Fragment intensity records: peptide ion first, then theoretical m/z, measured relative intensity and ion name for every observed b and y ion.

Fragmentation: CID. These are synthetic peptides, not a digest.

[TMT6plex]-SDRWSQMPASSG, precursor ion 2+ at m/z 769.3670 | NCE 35
Ion at 250.103, int. 4 = y3+
Ion at 317.202, int. 5 = b1+
Ion at 321.140, int. 1 = y4+
Ion at 418.193, int. 39 = y5+
Ion at 432.229, int. 35 = b2+
Ion at 495.254, int. 26 = b6++
Ion at 549.234, int. 13 = y6+
Ion at 553.756, int. 2 = y10++
Ion at 560.774, int. 62 = b7++
Ion at 588.330, int. 17 = b3+
Ion at 609.300, int. 43 = b8++
Ion at 611.269, int. 4 = y11++
Ion at 644.819, int. 100 = b9++
Ion at 677.292, int. 8 = y7+
Ion at 688.335, int. 92 = b10++
Ion at 731.851, int. 42 = b11++
Ion at 774.410, int. 2 = b4+
Ion at 861.442, int. 8 = b5+
Ion at 950.404, int. 2 = y9+
Ion at 989.500, int. 27 = b6+
Ion at 1106.505, int. 44 = y10+
Ion at 1120.541, int. 87 = b7+
Ion at 1221.532, int. 5 = y11+
Ion at 1288.631, int. 6 = b9+

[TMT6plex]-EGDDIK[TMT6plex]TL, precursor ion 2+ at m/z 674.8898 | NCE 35
Ion at 359.213, int. 13 = b1+
Ion at 409.763, int. 1 = y5++
Ion at 416.234, int. 5 = b2+
Ion at 467.276, int. 1 = y6++
Ion at 495.787, int. 4 = y7++
Ion at 531.261, int. 72 = b3+
Ion at 558.819, int. 34 = b6++
Ion at 590.407, int. 18 = y3+
Ion at 609.343, int. 48 = b7++
Ion at 646.288, int. 100 = b4+
Ion at 703.492, int. 81 = y4+
Ion at 759.372, int. 10 = b5+
Ion at 818.518, int. 63 = y5+
Ion at 933.545, int. 5 = y6+
Ion at 990.567, int. 22 = y7+

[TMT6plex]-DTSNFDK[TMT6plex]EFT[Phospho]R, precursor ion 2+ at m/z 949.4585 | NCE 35
Ion at 345.197, int. 7 = b1+
Ion at 446.245, int. 3 = b2+
Ion at 533.277, int. 2 = b3+
Ion at 633.840, int. 2 = b7++
Ion at 647.320, int. 3 = b4+
Ion at 698.361, int. 2 = b8++
Ion at 771.896, int. 3 = b9++
Ion at 777.364, int. 15 = y10++
Ion at 794.388, int. 4 = b5+
Ion at 862.403, int. 2 = b10++
Ion at 909.415, int. 100 = b6+
Ion at 989.502, int. 29 = y5+
Ion at 1104.529, int. 1 = y6+
Ion at 1251.597, int. 1 = y7+
Ion at 1266.673, int. 4 = b7+
Ion at 1395.716, int. 6 = b8+
Ion at 1542.784, int. 3 = b9+
Ion at 1553.720, int. 6 = y10+
Ion at 1723.798, int. 1 = b10+

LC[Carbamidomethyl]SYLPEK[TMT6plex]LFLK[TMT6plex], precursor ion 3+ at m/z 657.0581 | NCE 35
Ion at 274.122, int. 4 = b2+
Ion at 361.154, int. 1 = b3+
Ion at 375.260, int. 1 = y4++
Ion at 376.276, int. 19 = y1+
Ion at 489.360, int. 30 = y2+
Ion at 524.217, int. 5 = b4+
Ion at 553.889, int. 7 = y5++
Ion at 610.831, int. 8 = b8++
Ion at 618.410, int. 3 = y6++
Ion at 636.428, int. 25 = y3+
Ion at 637.301, int. 17 = b5+
Ion at 666.936, int. 100 = y7++
Ion at 723.478, int. 19 = y8++
Ion at 734.354, int. 1 = b6+
Ion at 740.907, int. 28 = b10++
Ion at 749.512, int. 9 = y4+
Ion at 797.449, int. 14 = b11++
Ion at 805.010, int. 14 = y9++
Ion at 848.526, int. 53 = y10++
Ion at 863.397, int. 3 = b7+
Ion at 928.541, int. 2 = y11++

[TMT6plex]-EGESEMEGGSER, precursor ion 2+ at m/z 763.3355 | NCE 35
Ion at 304.162, int. 2 = y2+
Ion at 359.213, int. 23 = b1+
Ion at 391.194, int. 2 = y3+
Ion at 416.234, int. 9 = b2+
Ion at 448.215, int. 4 = y4+
Ion at 505.237, int. 100 = y5+
Ion at 545.277, int. 59 = b3+
Ion at 632.309, int. 25 = b4+
Ion at 634.279, int. 8 = y6+
Ion at 765.320, int. 2 = y7+
Ion at 892.392, int. 31 = b6+
Ion at 894.362, int. 10 = y8+
Ion at 981.394, int. 55 = y9+
Ion at 1021.435, int. 97 = b7+
Ion at 1078.456, int. 14 = b8+
Ion at 1110.437, int. 6 = y10+
Ion at 1135.478, int. 15 = b9+
Ion at 1167.458, int. 52 = y11+
Ion at 1222.510, int. 10 = b10+
Ion at 1351.552, int. 40 = b11+

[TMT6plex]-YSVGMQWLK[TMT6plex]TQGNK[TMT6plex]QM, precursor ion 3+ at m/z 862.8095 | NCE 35
Ion at 393.234, int. 23 = b1+
Ion at 480.266, int. 23 = b2+
Ion at 579.334, int. 14 = b3+
Ion at 635.375, int. 14 = y3+
Ion at 636.355, int. 27 = b4+
Ion at 696.905, int. 32 = y8++
Ion at 749.418, int. 14 = y4+
Ion at 753.447, int. 32 = y9++
Ion at 767.396, int. 27 = b5+
Ion at 776.442, int. 100 = b9++
Ion at 806.439, int. 64 = y5+
Ion at 826.965, int. 27 = b10++
Ion at 846.487, int. 45 = y10++
Ion at 890.995, int. 23 = b11++
Ion at 895.455, int. 41 = b6+
Ion at 910.516, int. 18 = y11++
Ion at 919.505, int. 18 = b12++
Ion at 934.498, int. 23 = y6+
Ion at 976.036, int. 9 = y12++
Ion at 976.527, int. 32 = b13++
Ion at 1004.547, int. 73 = y13++
Ion at 1035.545, int. 64 = y7+
Ion at 1054.081, int. 23 = y14++
Ion at 1081.534, int. 27 = b7+
Ion at 1097.598, int. 82 = y15++
Ion at 1155.156, int. 5 = b14++
Ion at 1194.618, int. 23 = b8+
Ion at 1392.803, int. 14 = y8+
Ion at 1505.887, int. 9 = y9+

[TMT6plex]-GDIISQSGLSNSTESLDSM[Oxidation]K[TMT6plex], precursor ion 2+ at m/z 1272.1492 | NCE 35
Ion at 376.276, int. 12 = y1+
Ion at 402.219, int. 38 = b2+
Ion at 515.303, int. 25 = b3+
Ion at 610.343, int. 50 = y3+
Ion at 628.387, int. 38 = b4+
Ion at 715.419, int. 25 = b5+
Ion at 725.370, int. 12 = y4+
Ion at 843.477, int. 38 = b6+
Ion at 925.486, int. 25 = y6+
Ion at 930.509, int. 25 = b7+
Ion at 987.531, int. 25 = b8+
Ion at 1100.615, int. 50 = b9+
Ion at 1187.647, int. 25 = b10+
Ion at 1242.609, int. 25 = y9+
Ion at 1301.690, int. 12 = b11+
Ion at 1356.651, int. 12 = y10+
Ion at 1443.683, int. 25 = y11+
Ion at 1613.789, int. 25 = y13+
Ion at 1618.812, int. 38 = b14+
Ion at 1700.821, int. 25 = y14+
Ion at 1818.928, int. 12 = b16+
Ion at 1915.912, int. 25 = y16+
Ion at 1933.955, int. 100 = b17+

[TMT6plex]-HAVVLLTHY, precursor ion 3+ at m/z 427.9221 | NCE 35
Ion at 182.081, int. 3 = y1+
Ion at 219.637, int. 7 = b2++
Ion at 267.140, int. 2 = y4++
Ion at 269.171, int. 61 = b3++
Ion at 319.140, int. 100 = y2+
Ion at 323.682, int. 21 = y5++
Ion at 367.229, int. 44 = b1+
Ion at 373.216, int. 38 = y6++
Ion at 375.247, int. 40 = b5++
Ion at 420.188, int. 27 = y3+
Ion at 431.789, int. 2 = b6++
Ion at 438.266, int. 32 = b2+
Ion at 458.269, int. 1 = y8++
Ion at 482.313, int. 4 = b7++
Ion at 533.272, int. 69 = y4+
Ion at 537.335, int. 66 = b3+
Ion at 550.843, int. 13 = b8++
Ion at 636.403, int. 35 = b4+
Ion at 646.356, int. 64 = y5+
Ion at 745.424, int. 43 = y6+
Ion at 749.487, int. 5 = b5+
Ion at 844.493, int. 1 = y7+